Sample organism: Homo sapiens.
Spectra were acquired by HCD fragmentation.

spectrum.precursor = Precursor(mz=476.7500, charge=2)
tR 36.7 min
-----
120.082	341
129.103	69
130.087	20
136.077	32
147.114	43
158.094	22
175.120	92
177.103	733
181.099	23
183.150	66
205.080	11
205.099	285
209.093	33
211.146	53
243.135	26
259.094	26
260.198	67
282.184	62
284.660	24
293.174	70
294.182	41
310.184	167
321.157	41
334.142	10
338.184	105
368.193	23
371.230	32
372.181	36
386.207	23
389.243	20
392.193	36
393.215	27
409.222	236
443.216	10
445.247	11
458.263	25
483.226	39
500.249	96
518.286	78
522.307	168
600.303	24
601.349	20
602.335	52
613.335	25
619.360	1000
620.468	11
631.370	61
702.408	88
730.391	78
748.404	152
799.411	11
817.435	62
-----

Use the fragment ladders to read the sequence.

The precursor ion at m/z 476.7500 carries charge 2+, so its neutral mass is 951.485 Da.

y ladder, starting at 19.018 for water plus a proton, read from the C-terminus:
y1 175.120: +156.102 = R
y2 338.184: +163.064 = Y
y3 409.222: +71.038 = A
y4 522.307: +113.085 = L/I
y5 619.360: +97.053 = P
y6 748.404: +129.044 = E
Remaining mass between the last y ion and MH+: 204.09 = a gap (could be F + G, in either order)

In the b series, reading runs from the N-terminus and begins at a proton (1.007):
b2 205.099: +204.092 = a gap (could be F + G, in either order)
b3 334.142: +129.043 = E

Partial sequence: {204.092}EPLAYR. Each L may be isoleucine.

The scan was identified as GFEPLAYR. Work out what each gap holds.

GF accounts for the 204.092 gap (calc. 204.090).
Total: 951.481 Da calculated, 951.485 Da from the precursor.

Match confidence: very strong, 99%
Ion assignments: 175.120 is y1+, 338.184 is y2+, 409.222 is y3+, 522.307 is y4+, 619.360 is y5+, 310.184 is y5++, 748.404 is y6+, 205.099 is b2+, 334.142 is b3+, 158.094 is y1-NH3+, 321.157 is y2-NH3+, 392.193 is y3-NH3+, 602.335 is y5-NH3+, 730.391 is y6-H2O+, 177.103 is a2+, 183.150 is PL-CO internal, 211.146 is PL internal, 282.184 is PLA internal, 445.247 is PLAY internal, 120.082 is imm(F), 136.077 is imm(Y)